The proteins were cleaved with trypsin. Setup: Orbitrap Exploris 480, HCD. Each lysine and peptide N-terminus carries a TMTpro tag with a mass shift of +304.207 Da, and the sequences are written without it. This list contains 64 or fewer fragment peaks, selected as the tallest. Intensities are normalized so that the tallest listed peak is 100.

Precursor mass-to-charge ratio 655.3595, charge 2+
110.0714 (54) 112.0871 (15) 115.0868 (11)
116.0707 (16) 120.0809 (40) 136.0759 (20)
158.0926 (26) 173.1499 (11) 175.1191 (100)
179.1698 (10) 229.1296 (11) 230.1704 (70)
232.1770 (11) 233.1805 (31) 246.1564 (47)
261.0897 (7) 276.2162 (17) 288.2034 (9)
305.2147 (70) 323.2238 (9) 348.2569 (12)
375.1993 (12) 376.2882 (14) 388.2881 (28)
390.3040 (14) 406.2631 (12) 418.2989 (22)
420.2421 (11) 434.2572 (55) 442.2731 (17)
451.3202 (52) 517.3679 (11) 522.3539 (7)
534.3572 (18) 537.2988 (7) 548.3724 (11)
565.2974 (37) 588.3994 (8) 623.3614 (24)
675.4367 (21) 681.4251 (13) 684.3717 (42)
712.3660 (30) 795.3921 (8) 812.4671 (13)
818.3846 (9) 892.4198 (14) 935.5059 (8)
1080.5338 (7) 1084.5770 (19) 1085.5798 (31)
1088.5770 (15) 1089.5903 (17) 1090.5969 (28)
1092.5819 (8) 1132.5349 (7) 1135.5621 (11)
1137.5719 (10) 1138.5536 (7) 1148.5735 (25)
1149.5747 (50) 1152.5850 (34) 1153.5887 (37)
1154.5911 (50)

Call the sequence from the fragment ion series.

Precursor neutral mass is 1308.704 Da (m/z 655.3595, charge state 2+).

y series | from C-terminus | start H2O + H+ (19.018):
y1 175.1191: +156.1013 = R
y2 246.1564: +71.0373 = A
y3 375.1993: +129.0429 = E
y? 892.4198: +517.2205 = a gap, not read here
The gap from the last y ion to the whole peptide (MH+) is 417.29, which corresponds to L/I with the terminal +304.21

Reading from the N-terminal end, the b series starts at a proton (1.007):
b1 418.2989: +417.2916 = L/I with the terminal +304.21
b2 517.3679: +99.0690 = V
b3 588.3994: +71.0315 = A
b4 675.4367: +87.0373 = S

From b 675.4367, y 375.1993 and the neutral mass: 260.08 = possibly E + M (order not shown)

Combined: LVAS<gap 260.08>EAR. These steps give only the mass of each gap. Any L could be I.

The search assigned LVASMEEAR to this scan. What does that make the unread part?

- ME: calculated 260.083, observed 260.08
Peptide mass: 1308.703 Da (calculated).

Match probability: 0.99
Peak assignments: Imm-R-NH3 at 112.0871 | y1-NH3 at 158.0926 | y1 at 175.1191 | y2-NH3 at 229.1296 | y2 at 246.1564 | tag ion at 305.2147 | y3 at 375.1993 | a1 at 390.3040 | b1 at 418.2989 | b2 at 517.3679 | b3 at 588.3994 | b4 at 675.4367 | y8 at 892.4198